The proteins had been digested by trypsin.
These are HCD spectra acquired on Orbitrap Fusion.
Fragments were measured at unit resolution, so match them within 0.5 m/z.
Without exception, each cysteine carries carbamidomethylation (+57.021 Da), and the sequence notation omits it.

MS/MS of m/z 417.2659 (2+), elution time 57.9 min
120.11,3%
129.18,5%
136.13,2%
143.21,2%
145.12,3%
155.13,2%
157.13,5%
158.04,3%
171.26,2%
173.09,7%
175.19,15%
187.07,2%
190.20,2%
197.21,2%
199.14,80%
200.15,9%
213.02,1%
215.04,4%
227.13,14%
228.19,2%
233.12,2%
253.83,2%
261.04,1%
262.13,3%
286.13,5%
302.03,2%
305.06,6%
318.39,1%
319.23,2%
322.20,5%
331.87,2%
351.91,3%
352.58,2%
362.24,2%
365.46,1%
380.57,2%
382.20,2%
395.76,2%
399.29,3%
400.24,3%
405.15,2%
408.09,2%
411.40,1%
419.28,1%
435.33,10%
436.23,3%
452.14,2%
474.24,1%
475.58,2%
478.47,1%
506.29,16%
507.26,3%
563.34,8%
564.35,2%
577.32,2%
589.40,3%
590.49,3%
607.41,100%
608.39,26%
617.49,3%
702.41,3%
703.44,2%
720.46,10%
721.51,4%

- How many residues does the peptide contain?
  7 residues long.

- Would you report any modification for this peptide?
  Modifications to report: none.

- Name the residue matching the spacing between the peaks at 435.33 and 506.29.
  The gap equals 70.96 and corresponds to alanine (A), which has a residue mass of 71.04.

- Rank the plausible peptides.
  1. IITALFR - confident, 99%

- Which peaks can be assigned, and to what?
  120.11,imm F
157.13,y1-H2O
175.19,y1
199.14,a2
227.13,b2
322.20,y2
399.29,b4
435.33,y3
436.23,y3 13C
506.29,y4
507.26,y4 13C
589.40,y5-H2O
607.41,y5
608.39,y5 13C
702.41,y6-H2O
720.46,y6
721.51,y6 13C

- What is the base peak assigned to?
  The m/z 607.41 peak is y5, meaning the last 5 residues (TALFR), charge 1+.

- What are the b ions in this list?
  b2 and b4.

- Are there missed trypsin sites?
  No missed cleavages.